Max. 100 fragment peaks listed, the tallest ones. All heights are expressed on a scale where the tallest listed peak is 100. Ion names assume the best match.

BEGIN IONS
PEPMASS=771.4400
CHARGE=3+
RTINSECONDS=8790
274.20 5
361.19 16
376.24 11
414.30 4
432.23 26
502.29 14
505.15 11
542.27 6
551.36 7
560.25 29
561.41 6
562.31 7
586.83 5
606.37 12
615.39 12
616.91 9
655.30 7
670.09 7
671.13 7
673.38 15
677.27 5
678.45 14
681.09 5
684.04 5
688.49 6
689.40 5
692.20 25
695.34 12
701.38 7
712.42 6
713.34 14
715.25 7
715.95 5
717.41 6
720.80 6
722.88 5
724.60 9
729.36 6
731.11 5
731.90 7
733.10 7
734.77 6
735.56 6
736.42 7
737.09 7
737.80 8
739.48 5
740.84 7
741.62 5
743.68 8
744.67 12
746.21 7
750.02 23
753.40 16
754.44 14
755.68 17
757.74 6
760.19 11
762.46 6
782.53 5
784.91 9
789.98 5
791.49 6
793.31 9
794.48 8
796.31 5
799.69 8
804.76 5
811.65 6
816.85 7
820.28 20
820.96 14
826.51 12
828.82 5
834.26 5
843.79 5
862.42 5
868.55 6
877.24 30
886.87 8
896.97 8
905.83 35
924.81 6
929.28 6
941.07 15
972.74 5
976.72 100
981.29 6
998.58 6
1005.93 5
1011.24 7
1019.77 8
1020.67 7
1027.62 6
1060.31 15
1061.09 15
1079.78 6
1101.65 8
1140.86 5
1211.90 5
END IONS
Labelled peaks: y2 +VR = 274.20, y3 +S = 361.19, y4 +A = 432.23, y5 +Q = 560.25, y6 +L = 673.38, y9 +EEK[Acetyl] = 1101.65, y9^2 = 551.36, y10^2 +A = 586.83, b5 = 713.34, b6 +L = 826.51, b8 +NS = 1027.62, b10^2 +LA = 606.37, b13^2 +EEK[Acetyl] = 820.96, b14^2 +L = 877.24, b15^2 +Q = 941.07, b16^2 +A = 976.72, b5-H2O = 695.34, b18-NH3^2 or b18-H2O^2 = 1061.09, y5 iso1 = 561.41
Call: [TMT6plex]-GVDLVLNSLAEEK[Acetyl]LQASVR
Chance of being right: 0.99
Monoisotopic mass: 2311.2950 Da; Error: +1.4 ppm; Matched intensity: 34%; Backbone bonds with an ion: 10 of 18; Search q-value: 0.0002; Organism: Homo sapiens; Precursor neutral mass: 2311.298 Da; Order not shown by the fragments: G1-V5, N7-S8, E11-K13, V18-R19

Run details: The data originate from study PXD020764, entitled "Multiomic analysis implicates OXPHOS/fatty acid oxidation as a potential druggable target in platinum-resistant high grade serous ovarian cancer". The biological material was derived from Homo sapiens. The protein sample was treated with trypsin for digestion. Note that the data were acquired on Orbitrap Fusion with CID fragmentation. Fragment masses are of low resolution, good to about 0.5 m/z.